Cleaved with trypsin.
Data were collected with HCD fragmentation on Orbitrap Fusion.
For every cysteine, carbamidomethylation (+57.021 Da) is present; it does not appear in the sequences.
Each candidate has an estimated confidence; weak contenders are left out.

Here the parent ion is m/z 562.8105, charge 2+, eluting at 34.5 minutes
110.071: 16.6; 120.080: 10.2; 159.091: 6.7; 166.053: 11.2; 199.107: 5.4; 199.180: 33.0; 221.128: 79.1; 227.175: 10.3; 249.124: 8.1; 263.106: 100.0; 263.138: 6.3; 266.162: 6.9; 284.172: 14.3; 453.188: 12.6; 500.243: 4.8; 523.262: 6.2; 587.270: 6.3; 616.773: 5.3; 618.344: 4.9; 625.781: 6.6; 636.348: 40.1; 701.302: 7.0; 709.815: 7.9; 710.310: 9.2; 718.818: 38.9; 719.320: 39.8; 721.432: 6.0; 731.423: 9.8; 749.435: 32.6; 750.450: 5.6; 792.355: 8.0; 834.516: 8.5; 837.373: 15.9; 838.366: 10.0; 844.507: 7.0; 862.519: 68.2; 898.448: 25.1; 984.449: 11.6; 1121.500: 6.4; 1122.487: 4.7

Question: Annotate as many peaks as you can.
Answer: 110.071 -> immonium H | 166.053 -> y1 | 199.107 -> y2-CH4SO | 199.180 -> a2 | 227.175 -> b2 | 263.106 -> y2 | 618.344 -> b7-H2O | 636.348 -> b7 | 731.423 -> b8-H2O | 749.435 -> b8 | 844.507 -> b9-H2O | 862.519 -> b9 | 898.448 -> y9

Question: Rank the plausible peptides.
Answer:
* LIAGGHSLLPM(+15.99) [high]

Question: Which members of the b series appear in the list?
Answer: b2, b7, b8 and b9.

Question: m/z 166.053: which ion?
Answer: m/z 166.053 is y1: the last residue (M), charge 1+.

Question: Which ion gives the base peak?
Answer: Ion: y2. m/z: 263.106. Corresponds to the last 2 residues (PM), charge 1+.